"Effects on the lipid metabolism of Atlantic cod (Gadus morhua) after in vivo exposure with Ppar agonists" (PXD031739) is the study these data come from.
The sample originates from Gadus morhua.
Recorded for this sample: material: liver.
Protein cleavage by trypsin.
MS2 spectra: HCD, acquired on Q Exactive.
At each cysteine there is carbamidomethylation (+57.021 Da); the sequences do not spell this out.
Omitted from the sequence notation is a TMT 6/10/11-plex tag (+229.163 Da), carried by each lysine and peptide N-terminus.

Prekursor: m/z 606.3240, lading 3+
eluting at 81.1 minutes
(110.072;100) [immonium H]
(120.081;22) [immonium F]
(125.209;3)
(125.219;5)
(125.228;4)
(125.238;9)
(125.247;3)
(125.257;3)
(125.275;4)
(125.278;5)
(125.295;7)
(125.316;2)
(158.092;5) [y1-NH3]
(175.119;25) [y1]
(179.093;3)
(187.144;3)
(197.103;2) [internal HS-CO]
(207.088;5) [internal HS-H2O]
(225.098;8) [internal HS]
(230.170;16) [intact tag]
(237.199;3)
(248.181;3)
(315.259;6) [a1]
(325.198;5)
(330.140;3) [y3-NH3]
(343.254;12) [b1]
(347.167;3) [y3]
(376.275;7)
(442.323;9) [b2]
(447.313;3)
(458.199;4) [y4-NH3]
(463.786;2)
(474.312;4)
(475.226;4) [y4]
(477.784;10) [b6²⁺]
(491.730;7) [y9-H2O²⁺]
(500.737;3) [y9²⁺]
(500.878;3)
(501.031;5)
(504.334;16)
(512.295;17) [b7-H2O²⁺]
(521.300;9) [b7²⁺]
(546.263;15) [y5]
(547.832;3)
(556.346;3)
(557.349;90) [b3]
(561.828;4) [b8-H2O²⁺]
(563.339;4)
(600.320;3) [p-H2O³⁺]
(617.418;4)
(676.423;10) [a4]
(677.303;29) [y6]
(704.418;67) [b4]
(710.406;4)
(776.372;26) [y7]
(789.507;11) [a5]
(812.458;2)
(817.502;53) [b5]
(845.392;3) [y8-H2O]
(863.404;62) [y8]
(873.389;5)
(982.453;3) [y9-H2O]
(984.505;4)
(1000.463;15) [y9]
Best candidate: IVDFLHSVMAQGDR, 0.99
Modifications: only the fixed ones | Elemental formula: C77[13C]4H130N21[15N]O23S | Monoisotopic mass: 1815.9504 Da | Intensity explained: 83% | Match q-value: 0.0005 | From protein: C3/C5 convertase (LOC115546677, A0A8C4YX50) | Residues: 718-731 | Species: Gadus morhua | Neutral mass: 1815.950 Da | Residues the ladder does not order: G12-D13